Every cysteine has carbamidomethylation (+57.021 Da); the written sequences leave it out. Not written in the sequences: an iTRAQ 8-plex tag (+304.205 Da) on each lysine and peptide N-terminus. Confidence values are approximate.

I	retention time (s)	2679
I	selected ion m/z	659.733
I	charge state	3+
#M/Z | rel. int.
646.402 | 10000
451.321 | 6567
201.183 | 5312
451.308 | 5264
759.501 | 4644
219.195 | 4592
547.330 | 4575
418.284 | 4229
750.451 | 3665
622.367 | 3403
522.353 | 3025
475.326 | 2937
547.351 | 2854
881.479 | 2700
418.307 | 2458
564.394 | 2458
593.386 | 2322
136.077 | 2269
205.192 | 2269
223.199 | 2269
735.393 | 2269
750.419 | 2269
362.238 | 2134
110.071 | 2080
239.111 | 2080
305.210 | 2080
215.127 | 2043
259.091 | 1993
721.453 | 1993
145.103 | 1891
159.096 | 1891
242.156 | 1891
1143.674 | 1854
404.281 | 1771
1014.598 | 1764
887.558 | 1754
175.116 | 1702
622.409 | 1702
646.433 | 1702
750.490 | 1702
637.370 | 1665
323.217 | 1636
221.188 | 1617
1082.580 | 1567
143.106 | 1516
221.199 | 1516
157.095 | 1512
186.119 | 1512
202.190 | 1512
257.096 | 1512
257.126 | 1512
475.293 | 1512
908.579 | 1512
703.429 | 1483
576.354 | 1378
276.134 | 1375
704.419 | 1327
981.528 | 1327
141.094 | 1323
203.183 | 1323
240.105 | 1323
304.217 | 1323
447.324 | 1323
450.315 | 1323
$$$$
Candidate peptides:
#1 LEVLQQQLQAAK, almost certain
Modifications: only the fixed ones; Molecular formula: C74[13C]14H153N23[15N]2O25; Theoretical neutral mass: 1976.1880 Da; Explained intensity: 25%; Protein match: Nuclear mitotic apparatus protein 1 N-terminal hook domain-containing protein (NUMA1, A0ABI8A9V2); Protein's organism: Felis catus; Precursor neutral mass: 1976.177 Da
Peak labels: y1+ +K 451.321, y2+ +A 522.353, y3+ +A 593.386, y4+ +Q 721.453, b2+ +LE 547.330, b3+ +V 646.402, b4+ +L 759.501, b5+ +Q 887.558, b7+ +QQ 1143.674, y4-NH3+ 704.419

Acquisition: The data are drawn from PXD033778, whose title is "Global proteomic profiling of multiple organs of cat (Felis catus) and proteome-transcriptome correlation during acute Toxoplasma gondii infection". This one is from Felis catus. Protein digestion was performed with trypsin. MS used: TripleTOF 5600.